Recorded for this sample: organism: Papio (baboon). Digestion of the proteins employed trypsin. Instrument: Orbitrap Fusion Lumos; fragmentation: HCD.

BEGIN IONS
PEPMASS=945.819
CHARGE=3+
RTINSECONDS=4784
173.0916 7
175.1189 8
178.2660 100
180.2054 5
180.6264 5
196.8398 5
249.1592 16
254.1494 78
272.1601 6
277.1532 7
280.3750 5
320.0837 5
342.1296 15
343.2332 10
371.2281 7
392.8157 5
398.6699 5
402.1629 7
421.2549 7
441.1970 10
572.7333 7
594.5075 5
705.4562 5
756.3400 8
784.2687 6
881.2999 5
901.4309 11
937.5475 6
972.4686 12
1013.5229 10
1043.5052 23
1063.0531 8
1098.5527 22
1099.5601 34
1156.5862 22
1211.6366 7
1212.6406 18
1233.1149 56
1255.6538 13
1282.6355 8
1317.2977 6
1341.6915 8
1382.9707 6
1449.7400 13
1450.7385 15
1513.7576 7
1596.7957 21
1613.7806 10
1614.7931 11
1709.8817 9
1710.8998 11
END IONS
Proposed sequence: ATVVPEDVSEVIFGHVLAAGC[Propionamide]GQNPVR (favoured)
Annotation: 175.1189 = y1, 901.4309 = y8, 972.4686 = y9, 1043.5052 = y10, 1156.5862 = y11, 1255.6538 = y12, 1449.7400 = y14, 1596.7957 = y15, 1709.8817 = y16, 1282.6355 = y24(2+), 173.0916 = b2, 272.1601 = b3, 371.2281 = b4, 1233.1149 = b24(2+), 254.1494 = b3-H2O, 343.2332 = a4, 342.1296 = int PED, 421.2549 = int HVLA, 441.1970 = int VPED, 1450.7385 = y14+i